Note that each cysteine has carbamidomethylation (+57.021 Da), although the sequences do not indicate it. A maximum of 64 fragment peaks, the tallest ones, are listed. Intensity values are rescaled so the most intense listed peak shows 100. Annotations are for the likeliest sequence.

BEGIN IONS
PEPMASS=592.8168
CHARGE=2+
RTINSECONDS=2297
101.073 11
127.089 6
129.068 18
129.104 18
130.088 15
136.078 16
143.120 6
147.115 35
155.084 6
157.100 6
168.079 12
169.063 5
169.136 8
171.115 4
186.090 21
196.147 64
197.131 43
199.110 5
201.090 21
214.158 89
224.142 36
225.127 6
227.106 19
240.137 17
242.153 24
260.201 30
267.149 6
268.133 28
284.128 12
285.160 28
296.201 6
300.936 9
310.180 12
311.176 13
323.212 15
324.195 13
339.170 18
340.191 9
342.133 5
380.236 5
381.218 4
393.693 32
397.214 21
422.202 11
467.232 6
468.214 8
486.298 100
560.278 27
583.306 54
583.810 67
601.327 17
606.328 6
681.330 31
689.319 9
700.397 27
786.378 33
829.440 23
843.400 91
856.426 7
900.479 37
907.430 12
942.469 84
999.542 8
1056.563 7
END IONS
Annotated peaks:
y1 +K 147.115
y2 +I 260.201
y4 +PE 486.298
y5 +D 601.327
y6 +V 700.397
y7 +E 829.440
y8 +A 900.479
y9 +V 999.542
y10 +G 1056.563
b2 +QG 186.090
b3 +V 285.160
y1-H2O 129.104
y1-NH3 130.088
b2-H2O 168.079
b2-NH3 169.063
b3-H2O 267.149
b3-NH3 268.133
b4-NH3 339.170
b5-H2O 467.232
b5-NH3 468.214
b7-H2O 681.330
b9-H2O 907.430
a1 101.073
precursor-H2O++ 583.810
internal VA-CO 143.120
internal GV 157.100
internal VA 171.115
internal PE-CO 199.110
internal AE 201.090
internal PE 227.106
internal PEI 340.191
internal DPE 342.133
Candidates:
1) QGVAEVDPEIK (90%)
Modified residues: none | Molecular formula: C51H85N13O19 | Error: +8.9 ppm | Share of listed intensity explained: 45% | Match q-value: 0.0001 | Protein match: BMP family protein (RAK27_09345, A0AAW9JQV6) | Position in protein: 190-200 | Organism: Carnobacterium maltaromaticum | Order taken from the database: P8-E9
Looks chimeric with: QIVGPEYSYK (2+), giving b2 242.153, y2 310.180, y3 397.214, y4 560.278, y5 689.319, y6 786.378, y7 843.400, y8 942.469

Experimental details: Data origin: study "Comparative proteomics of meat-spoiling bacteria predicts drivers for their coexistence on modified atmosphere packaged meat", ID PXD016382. The sample: material: bacterial cells; medium: meat simulation medium; time: exponential growth phase. Proteins were cut into peptides with trypsin. How were the spectra acquired? On Q Exactive HF-X, using HCD.